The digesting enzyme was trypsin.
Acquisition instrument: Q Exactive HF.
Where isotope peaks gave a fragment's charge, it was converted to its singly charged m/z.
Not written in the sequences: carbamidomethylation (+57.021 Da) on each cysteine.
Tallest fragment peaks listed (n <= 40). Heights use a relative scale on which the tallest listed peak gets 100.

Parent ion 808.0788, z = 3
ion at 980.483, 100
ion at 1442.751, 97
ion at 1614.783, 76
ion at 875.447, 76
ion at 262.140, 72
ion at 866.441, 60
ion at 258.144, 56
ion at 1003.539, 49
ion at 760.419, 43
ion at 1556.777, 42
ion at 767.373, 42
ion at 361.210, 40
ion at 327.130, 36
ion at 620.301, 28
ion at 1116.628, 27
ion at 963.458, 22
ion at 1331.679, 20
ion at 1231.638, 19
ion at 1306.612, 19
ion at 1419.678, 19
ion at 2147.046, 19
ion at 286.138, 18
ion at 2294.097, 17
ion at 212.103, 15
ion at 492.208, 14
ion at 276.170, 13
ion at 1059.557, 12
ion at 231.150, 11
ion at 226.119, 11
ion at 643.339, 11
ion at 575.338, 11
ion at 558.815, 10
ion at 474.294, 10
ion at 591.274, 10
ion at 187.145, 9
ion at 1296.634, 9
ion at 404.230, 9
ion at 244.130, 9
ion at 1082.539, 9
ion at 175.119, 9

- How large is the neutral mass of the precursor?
  The neutral mass is 2421.215 Da, from (m/z − 1.00728) × 3.

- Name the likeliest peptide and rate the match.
  #1 KFGATDFVNPNDLKDGQTIVDK, 99%

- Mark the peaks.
  262.14 y2, 361.21 y3, 474.29 y4, 575.34 y5, 760.42 y7, 875.45 y8, 1003.54 y9, 1116.63 y10, 558.82 y10++, 1231.64 y11, 1442.75 y13, 1556.78 y14, 2147.05 y20, 2294.10 y21, 276.17 b2, 404.23 b4, 620.30 b6, 767.37 b7, 866.44 b8, 980.48 b9, 1306.61 b12, 1419.68 b13, 244.13 y2-H2O, 963.46 b9-NH3, 212.10 NP internal, 327.13 PND internal

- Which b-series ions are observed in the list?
  b2, b4, b6, b7, b8, b9, b12 and b13.